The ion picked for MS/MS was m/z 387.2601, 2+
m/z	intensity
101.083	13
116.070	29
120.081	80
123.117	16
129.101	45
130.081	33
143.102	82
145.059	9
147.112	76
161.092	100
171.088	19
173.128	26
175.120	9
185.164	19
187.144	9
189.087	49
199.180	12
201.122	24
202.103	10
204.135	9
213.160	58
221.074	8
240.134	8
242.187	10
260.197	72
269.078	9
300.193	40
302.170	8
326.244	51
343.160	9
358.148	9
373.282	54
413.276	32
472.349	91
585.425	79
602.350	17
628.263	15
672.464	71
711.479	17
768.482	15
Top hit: TSIVLIK
Conf.: tentative, 60%
Other contenders: TSIVIIK (tentative, 40%)
Ions assigned (first sequence):
101.083	13	unknown
116.070	29	unknown
120.081	80	unknown
123.117	16	unknown
129.101	45	y1-H2O
130.081	33	unknown
143.102	82	unknown
145.059	9	unknown
147.112	76	y1
161.092	100	a2
171.088	19	unknown
173.128	26	internal SI-CO
175.120	9	unknown
185.164	19	internal IV-CO
187.144	9	unknown
189.087	49	b2
199.180	12	unknown
201.122	24	internal SI
202.103	10	unknown
204.135	9	unknown
213.160	58	internal IV
221.074	8	unknown
240.134	8	unknown
242.187	10	y2-H2O
260.197	72	y2
269.078	9	unknown
300.193	40	internal SIV
302.170	8	b3
326.244	51	internal IVL
343.160	9	unknown
358.148	9	unknown
373.282	54	y3
413.276	32	internal SIVL
472.349	91	y4
585.425	79	y5
602.350	17	unknown
628.263	15	unknown
672.464	71	y6
711.479	17	unknown
768.482	15	unknown

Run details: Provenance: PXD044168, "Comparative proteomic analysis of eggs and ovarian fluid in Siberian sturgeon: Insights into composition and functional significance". The sample analysed here came from Acipenser baerii. Comparative proteomic study of eggs and ovarian fluid collected from the same five hormonally stimulated Siberian sturgeon females in the spawning season. The aim was to characterise the protein composition of both materials and identify differentially abundant proteins and their functions. Proteins were proteolysed with trypsin. Note that the instrument was Orbitrap Exploris 480.